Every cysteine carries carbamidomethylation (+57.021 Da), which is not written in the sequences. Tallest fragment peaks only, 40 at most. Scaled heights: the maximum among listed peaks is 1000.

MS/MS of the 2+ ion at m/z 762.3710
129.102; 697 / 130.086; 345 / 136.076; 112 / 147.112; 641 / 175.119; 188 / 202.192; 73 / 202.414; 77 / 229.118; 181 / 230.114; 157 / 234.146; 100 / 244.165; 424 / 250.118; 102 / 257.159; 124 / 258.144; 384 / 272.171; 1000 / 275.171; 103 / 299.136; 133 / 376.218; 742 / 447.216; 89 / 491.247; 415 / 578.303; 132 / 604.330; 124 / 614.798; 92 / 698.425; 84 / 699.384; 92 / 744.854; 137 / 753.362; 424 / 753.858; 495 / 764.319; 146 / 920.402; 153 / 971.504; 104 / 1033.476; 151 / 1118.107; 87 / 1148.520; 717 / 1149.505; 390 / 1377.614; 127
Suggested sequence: ETFRDDGVIDTQK
Estimated confidence: firm, 99%
Chemical formula: C64H102N18O25 | Precursor error: +0.7 ppm | Matched intensity: 63% | Bonds covered: 6 of 12
Peaks accounted for:
- y1, 147.112
- y2, 275.171
- y3, 376.218
- y4, 491.247
- y5, 604.330
- b6, 764.319
- b8, 920.402
- b10, 1148.520
- b12, 1377.614
- y1-18, 129.102
- y1-17, 130.086
- y2-18, 257.159
- y2-17, 258.144
- parent-18(2+), 753.362
- parent-17(2+), 753.858
- int. ID, 229.118
- int. TQ, 230.114

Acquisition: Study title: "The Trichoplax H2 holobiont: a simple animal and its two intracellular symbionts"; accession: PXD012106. The origin of the sample is Trichoplax sp. H2. Conditions of this sample: material: whole animals. The proteins were cleaved with trypsin. Instrument = Q Exactive; fragmentation = HCD.